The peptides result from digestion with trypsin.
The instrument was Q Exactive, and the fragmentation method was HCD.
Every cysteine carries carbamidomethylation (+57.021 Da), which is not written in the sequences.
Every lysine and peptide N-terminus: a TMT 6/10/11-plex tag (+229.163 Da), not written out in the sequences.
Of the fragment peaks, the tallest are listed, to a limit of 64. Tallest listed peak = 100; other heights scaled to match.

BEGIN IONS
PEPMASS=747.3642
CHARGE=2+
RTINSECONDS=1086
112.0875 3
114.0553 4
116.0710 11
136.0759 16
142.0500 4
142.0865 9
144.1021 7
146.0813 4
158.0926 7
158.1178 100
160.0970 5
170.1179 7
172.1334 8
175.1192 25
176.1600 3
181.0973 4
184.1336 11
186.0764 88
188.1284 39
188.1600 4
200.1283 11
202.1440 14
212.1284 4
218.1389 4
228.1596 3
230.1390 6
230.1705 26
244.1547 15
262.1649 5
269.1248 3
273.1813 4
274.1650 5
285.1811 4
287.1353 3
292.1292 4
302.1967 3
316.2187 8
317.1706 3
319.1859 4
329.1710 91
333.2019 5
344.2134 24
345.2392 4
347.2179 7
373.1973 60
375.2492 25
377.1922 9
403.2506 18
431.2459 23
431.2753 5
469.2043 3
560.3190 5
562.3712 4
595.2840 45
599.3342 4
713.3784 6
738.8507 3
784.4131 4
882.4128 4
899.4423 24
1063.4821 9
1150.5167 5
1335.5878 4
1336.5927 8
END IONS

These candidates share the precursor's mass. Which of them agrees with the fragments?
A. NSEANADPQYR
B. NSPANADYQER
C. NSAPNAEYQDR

Best fit: B

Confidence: almost certain
Assigned peaks: y1 at 175.1192; y4 at 595.2840; y9 at 1063.4821; y10 at 1150.5167; b1 at 344.2134; b2 at 431.2459; b4 at 599.3342; b5 at 713.3784; b6 at 784.4131; b7 at 899.4423; y1-NH3 at 158.0926; y2-NH3 at 287.1353; b7-NH3 at 882.4128; a1 at 316.2187; a2 at 403.2506; prec-NH3++ at 738.8507; PANAD internal at 469.2043; imm R-NH3 at 112.0875; imm Y at 136.0759; whole tag at 230.1705